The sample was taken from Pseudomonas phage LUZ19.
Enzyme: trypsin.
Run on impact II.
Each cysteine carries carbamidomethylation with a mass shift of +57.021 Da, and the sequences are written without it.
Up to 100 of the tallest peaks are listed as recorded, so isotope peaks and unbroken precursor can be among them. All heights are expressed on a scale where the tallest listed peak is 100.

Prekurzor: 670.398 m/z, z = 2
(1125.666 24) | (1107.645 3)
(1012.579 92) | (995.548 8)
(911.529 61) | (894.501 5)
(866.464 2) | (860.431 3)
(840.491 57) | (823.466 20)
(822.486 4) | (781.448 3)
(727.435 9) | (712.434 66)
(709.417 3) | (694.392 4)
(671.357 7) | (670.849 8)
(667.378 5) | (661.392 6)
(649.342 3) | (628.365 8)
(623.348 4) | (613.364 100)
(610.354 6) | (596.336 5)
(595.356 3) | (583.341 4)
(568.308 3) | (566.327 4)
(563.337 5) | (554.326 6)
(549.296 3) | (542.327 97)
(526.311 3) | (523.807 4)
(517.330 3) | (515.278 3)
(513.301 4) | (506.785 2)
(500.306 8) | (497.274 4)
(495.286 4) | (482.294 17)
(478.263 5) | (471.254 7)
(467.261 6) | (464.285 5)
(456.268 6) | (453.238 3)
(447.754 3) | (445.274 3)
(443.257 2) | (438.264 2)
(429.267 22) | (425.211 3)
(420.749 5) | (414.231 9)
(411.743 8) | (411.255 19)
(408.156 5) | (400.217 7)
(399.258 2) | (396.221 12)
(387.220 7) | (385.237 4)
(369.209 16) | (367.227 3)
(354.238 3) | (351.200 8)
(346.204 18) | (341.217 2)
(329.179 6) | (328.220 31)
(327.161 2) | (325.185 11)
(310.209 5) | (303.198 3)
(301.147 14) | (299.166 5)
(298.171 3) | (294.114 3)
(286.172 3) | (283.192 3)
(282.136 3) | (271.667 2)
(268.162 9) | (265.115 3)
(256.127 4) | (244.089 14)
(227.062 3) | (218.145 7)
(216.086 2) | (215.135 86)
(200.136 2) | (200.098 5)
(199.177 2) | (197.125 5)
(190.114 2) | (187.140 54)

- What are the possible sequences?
    TLITAQVAPVQAK (near certain, 99%)

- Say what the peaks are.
  y3 +QAK: 346.204
y4 +V: 445.274
y5 +P: 542.327
y6 +A: 613.364
y7 +V: 712.434
y8 +Q: 840.491
y8(2+): 420.749
y9 +A: 911.529
y9(2+): 456.268
y10 +T: 1012.579
y10(2+): 506.785
y11 +I: 1125.666
y11(2+): 563.337
b2 +TL: 215.135
b3 +I: 328.220
b4 +T: 429.267
b5 +A: 500.306
b6 +Q: 628.365
b7 +V: 727.435
y3-17: 329.179
y6-17: 596.336
y8-17: 823.466
y9-17: 894.501
y9-17(2+): 447.754
y10-17: 995.548
y11-18: 1107.645
y11-18(2+): 554.326
b2-18: 197.125
b3-18: 310.209
b4-18: 411.255
b5-18: 482.294
b6-18: 610.354
b7-18: 709.417
b8-17: 781.448
a2: 187.140
parent-18(2+): 661.392
internal VAP: 268.162
internal TAQ: 301.147
internal PVQ: 325.185
internal QVAP: 396.221
internal LITA: 399.258
internal TAQV: 400.217
internal ITAQ: 414.231

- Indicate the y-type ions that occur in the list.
  y3, y4, y5, y6, y7, y8, y9, y10 and y11.

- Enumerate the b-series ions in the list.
  b2, b3, b4, b5, b6 and b7.